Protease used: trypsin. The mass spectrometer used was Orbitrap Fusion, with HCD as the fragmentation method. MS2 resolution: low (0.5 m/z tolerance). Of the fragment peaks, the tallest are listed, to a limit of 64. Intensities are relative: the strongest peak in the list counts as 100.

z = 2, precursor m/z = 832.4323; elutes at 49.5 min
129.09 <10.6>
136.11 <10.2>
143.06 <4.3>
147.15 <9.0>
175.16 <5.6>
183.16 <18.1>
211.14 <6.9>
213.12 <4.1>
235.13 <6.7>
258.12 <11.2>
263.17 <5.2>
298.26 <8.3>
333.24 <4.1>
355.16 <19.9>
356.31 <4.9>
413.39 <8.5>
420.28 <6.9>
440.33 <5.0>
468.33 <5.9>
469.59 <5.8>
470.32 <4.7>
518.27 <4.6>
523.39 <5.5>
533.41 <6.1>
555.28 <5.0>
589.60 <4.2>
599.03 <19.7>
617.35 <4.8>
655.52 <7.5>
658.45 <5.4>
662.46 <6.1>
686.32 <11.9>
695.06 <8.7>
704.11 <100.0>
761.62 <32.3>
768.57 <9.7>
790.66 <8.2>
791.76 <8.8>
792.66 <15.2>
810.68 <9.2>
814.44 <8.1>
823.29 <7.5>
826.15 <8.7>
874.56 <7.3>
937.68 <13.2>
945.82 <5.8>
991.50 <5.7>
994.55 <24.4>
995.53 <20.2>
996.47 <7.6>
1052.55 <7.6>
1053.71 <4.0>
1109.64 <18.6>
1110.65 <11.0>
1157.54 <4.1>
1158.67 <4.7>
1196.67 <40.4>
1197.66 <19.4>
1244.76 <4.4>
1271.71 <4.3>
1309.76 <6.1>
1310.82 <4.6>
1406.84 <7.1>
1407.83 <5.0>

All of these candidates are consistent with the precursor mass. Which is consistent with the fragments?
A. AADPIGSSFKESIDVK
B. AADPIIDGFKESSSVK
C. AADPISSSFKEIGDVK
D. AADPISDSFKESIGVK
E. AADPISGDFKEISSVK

Option E.

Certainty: very strong, 99%
Matched peaks: 704.11 y13^2+, 1196.67 y11, 761.62 y14^2+, 355.16 b4, 599.03 y11^2+, 1197.66 y11 isotope, 1109.64 y10, 937.68 y8, 258.12 b3, 1110.65 y10 isotope, 129.09 y1-H2O, 147.15 y1, 695.06 y13-H2O^2+, 790.66 y7, 1052.55 y9, 655.52 y12^2+, 874.56 b9, 1406.84 y13, 420.28 y4, 533.41 y5, 1309.76 y12, 662.46 y6, 468.33 b5, 1407.83 y13 isotope, 440.33 a5, 555.28 b6, 356.31 b4 isotope, 1310.82 y12 isotope, 1244.76 b12, 143.06 b2, 333.24 y3, 1053.71 y9 isotope